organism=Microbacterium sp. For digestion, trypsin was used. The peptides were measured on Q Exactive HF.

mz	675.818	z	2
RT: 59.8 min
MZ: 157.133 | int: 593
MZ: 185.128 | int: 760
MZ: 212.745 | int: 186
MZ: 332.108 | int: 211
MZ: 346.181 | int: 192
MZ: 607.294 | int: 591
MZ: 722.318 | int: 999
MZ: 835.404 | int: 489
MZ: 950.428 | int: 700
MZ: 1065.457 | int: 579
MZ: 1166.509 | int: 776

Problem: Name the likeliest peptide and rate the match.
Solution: LATDDIDNFGNR
Confidence in the match: very strong, 99%

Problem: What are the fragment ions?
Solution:
- 722.318: y6
- 1166.509: y10
- 185.128: b2
- 950.428: y8
- 157.133: a2
- 607.294: y5
- 1065.457: y9
- 835.404: y7
- 332.108: int TDD
- 346.181: y3

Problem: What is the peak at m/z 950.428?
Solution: m/z 950.428 is y8: the last 8 residues (DIDNFGNR), charge 1+.

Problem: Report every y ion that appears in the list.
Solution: y3, y5, y6, y7, y8, y9 and y10.

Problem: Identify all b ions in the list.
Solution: b2.

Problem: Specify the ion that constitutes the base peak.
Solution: The ion y6 accounts for m/z 722.318: the last 6 residues (DNFGNR), charge 1+.